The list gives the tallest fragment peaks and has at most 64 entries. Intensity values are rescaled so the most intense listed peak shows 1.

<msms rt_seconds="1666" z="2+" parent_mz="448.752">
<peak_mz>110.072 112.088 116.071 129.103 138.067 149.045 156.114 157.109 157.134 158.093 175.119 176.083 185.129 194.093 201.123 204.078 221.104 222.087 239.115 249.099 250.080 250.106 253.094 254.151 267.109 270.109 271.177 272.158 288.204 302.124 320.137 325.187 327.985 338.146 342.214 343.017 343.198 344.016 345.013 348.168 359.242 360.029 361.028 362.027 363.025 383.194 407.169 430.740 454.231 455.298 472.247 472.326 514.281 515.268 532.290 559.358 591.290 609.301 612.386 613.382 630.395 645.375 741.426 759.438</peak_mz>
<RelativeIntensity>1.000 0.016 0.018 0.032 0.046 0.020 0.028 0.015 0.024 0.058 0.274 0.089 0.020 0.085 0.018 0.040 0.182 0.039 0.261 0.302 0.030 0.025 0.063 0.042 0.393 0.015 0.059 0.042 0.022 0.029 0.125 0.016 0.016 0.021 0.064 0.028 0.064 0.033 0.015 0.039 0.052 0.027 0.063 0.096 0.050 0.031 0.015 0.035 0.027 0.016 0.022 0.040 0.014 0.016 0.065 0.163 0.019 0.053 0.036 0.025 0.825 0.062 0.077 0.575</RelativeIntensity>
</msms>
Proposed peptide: HEASLAIR
Posterior probability: 99%
Chemical formula: C38H65N13O12 | Monoisotopic mass: 895.4876 Da | Backbone bonds with an ion: 7 of 7 | Residues whose order the peaks leave open: none
Interpreted peaks:
  110.072 imm(H)
  630.395 y6
  759.438 y7
  267.109 b2
  249.099 b2-H2O
  175.119 y1
  239.115 a2
  559.358 y5
  320.137 b3-H2O
  741.426 y7-H2O
  342.214 y3-NH3
  343.198 int(ASLA)
  271.177 y2-NH3
  158.093 y1-NH3
  609.301 b6
  359.242 y3
  472.326 y4
  612.386 y6-H2O
  157.134 int(LA-CO)
  288.204 y2
  338.146 b3
  185.129 int(LA)
  591.290 b6-H2O
  201.123 int(SL)
  112.088 imm(R-NH3)
  455.298 y4-NH3
  407.169 b4-H2O
  157.109 y1-H2O

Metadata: The origin of the sample is Homo sapiens. For digestion, trypsin was used. The method of fragmentation was HCD.